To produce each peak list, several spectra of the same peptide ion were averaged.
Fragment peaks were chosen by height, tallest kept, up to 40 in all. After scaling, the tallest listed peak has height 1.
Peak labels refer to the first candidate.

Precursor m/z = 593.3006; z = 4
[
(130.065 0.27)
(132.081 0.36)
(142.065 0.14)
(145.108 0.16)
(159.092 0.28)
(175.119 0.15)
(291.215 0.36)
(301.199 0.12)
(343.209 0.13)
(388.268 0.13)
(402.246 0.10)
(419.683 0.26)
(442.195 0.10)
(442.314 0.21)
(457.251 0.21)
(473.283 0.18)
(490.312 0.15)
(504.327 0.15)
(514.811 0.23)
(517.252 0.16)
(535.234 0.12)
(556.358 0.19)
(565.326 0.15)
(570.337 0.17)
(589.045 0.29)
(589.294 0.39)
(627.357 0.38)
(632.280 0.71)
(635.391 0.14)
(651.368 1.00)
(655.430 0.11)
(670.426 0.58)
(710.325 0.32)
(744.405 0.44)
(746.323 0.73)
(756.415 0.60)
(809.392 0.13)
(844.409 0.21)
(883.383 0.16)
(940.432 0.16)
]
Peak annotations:
mz,ion
145.108,whole tag
159.092,Imm-W
175.119,y1
442.195,b6++
473.283,y4
514.811,y7++
517.252,b3
535.234,b7++
589.045,p-NH3++++
589.294,p-NH3++++ isotope
632.280,b4
651.368,y9++
744.405,y10++
746.323,b5
756.415,y6
883.383,b6
Top candidate: (+144.10)-WGEDNHWIC(+57.02)K(+144.10)PWNLAR (99%)
Formula: C103[13C]6H156N30[15N]2O26S
Calculated mass: 2369.1731 Da
Matched intensity: 53%
Bonds covered: 9 of 15
Order not fixed by the main ion series: W1-E3, I8-C9, P11-W12, N13-A15

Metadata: Sample from Plasmodium falciparum. Fragmentation by HCD.